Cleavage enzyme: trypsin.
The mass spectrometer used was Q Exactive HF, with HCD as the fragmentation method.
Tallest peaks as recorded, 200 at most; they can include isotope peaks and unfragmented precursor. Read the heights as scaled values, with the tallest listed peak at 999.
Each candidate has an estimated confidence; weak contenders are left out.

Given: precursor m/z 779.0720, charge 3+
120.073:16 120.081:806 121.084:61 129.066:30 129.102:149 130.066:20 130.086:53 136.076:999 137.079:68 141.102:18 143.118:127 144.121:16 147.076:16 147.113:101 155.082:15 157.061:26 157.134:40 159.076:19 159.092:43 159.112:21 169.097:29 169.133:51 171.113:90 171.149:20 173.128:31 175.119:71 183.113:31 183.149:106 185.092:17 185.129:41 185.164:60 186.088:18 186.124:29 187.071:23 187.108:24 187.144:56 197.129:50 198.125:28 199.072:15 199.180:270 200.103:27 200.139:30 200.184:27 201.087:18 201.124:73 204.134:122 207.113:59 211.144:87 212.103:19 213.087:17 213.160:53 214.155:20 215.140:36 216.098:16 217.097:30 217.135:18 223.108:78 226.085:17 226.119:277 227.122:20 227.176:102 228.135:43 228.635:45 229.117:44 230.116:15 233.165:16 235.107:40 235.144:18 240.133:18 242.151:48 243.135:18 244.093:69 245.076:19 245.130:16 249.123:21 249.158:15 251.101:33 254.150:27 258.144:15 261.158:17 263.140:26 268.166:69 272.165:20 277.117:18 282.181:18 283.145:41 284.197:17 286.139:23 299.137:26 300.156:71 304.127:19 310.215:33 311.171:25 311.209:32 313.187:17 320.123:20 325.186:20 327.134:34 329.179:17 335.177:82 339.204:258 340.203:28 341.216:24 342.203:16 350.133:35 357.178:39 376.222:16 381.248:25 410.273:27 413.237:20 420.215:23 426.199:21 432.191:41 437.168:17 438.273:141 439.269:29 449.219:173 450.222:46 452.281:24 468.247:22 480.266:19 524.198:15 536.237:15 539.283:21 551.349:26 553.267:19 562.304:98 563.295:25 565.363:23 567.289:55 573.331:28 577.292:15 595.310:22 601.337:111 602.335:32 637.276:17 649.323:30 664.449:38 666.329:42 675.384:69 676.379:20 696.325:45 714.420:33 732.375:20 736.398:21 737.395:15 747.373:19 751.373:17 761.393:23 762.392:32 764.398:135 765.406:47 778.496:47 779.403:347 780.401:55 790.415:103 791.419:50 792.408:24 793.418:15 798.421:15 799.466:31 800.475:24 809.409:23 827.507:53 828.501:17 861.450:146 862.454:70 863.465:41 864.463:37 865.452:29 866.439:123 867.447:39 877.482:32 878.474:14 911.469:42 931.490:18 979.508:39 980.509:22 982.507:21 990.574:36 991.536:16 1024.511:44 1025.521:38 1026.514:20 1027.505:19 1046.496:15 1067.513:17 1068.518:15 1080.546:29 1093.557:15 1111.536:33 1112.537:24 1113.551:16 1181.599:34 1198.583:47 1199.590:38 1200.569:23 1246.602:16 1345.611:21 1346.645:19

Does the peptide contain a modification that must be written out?
Negative.

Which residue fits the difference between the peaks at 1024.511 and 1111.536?
A difference of 87.025 is observed; it matches serine (S), residue mass 87.032.

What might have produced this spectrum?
{"LLPQIVYYFSSYADLINMGK": 0.99}

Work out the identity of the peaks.
y1: 147.113
y2: 204.134
y3: 335.177
y4: 449.219
y5: 562.304
y6: 675.384
y7: 790.415
y8: 861.450
y9: 1024.511
y10: 1111.536
y11: 1198.583
b2: 227.176
b4: 452.281
b5: 565.363
b6: 664.449
b7: 827.507
b8: 990.574
y1-H2O: 129.102
y1-NH3: 130.086
y2-H2O: 186.124
y2-NH3: 187.108
y4-NH3: 432.191
y18-NH3^2+: 1046.496
a2: 199.180
internal AD-CO: 159.076
internal LP-CO: 183.149
internal IV-CO: 185.164
internal AD: 187.071
internal PQ-CO: 198.125
internal IN-CO: 200.139
internal DL-CO: 201.124
internal FS-CO: 207.113
internal LP: 211.144
internal IV: 213.160
internal QI-CO: 214.155
internal FS-H2O: 217.097
internal SY-CO: 223.108
internal PQ: 226.119
internal IN: 228.135
internal DL: 229.117
internal FS: 235.107
internal VY-CO: 235.144
internal QI: 242.151
internal SY: 251.101
internal VY: 263.140
internal ADL: 300.156
internal YY: 327.134
internal LPQ: 339.204
internal DLI: 342.203
internal YAD: 350.133
internal IVY: 376.222
internal ADLI: 413.237
internal SYAD: 437.168
internal PQIV: 438.273
internal PQIVY: 601.337
internal PQIVYY: 764.398
imm(F): 120.081
imm(Y): 136.076
imm(F) 13C: 121.084
imm(Y) 13C: 137.079
a2 13C: 200.184
internal PQ 13C: 227.122
y4 13C: 450.222
internal PQIVY 13C: 602.335
internal PQIVYY 13C: 765.406
y7 13C: 791.419
y8 13C: 862.454
y8 13C2: 863.465
y8 13C3: 864.463
y9 13C: 1025.521
y10 13C: 1112.537
y11 13C: 1199.590

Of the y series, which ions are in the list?
y1, y2, y3, y4, y5, y6, y7, y8, y9, y10 and y11.

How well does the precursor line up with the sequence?
Theoretical m/z = 779.0729, thus error = -1.2 ppm.